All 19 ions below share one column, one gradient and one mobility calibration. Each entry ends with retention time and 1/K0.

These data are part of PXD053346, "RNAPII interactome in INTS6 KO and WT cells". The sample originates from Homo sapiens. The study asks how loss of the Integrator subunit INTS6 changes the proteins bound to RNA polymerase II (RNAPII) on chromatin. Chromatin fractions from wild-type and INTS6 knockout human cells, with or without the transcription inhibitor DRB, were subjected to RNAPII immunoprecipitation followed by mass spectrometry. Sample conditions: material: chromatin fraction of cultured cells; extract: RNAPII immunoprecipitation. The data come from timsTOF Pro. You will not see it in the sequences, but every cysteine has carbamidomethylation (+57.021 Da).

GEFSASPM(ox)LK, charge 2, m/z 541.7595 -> 1/K0 0.839, RT 16.7 min
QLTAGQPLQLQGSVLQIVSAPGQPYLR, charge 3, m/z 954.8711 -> 1/K0 1.122, RT 42.2 min
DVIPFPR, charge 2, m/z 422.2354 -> 1/K0 0.747, RT 27.3 min
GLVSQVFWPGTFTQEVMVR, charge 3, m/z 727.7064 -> 1/K0 0.885, RT 42.7 min
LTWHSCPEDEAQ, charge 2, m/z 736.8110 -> 1/K0 0.945, RT 16.8 min
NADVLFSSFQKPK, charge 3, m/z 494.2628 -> 1/K0 0.809, RT 25.4 min
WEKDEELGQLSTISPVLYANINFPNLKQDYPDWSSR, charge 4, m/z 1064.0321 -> 1/K0 0.998, RT 42.2 min
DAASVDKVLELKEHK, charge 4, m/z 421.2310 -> 1/K0 0.701, RT 17.8 min
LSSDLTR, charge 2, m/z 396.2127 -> 1/K0 0.733, RT 10.5 min
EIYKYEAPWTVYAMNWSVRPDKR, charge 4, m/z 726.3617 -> 1/K0 0.939, RT 33.3 min
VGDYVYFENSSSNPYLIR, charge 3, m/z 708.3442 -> 1/K0 0.921, RT 32.5 min
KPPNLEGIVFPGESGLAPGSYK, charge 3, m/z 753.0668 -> 1/K0 0.904, RT 32.1 min
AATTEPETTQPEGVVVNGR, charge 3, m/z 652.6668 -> 1/K0 0.900, RT 16.7 min
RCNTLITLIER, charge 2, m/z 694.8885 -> 1/K0 0.971, RT 27.6 min
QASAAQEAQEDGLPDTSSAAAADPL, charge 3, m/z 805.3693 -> 1/K0 0.923, RT 28.7 min
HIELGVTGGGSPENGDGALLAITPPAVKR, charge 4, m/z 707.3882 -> 1/K0 0.983, RT 30.0 min
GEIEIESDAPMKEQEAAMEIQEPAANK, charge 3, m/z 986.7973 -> 1/K0 1.014, RT 26.6 min
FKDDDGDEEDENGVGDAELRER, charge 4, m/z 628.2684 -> 1/K0 0.858, RT 14.4 min
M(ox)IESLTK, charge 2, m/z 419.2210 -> 1/K0 0.793, RT 11.2 min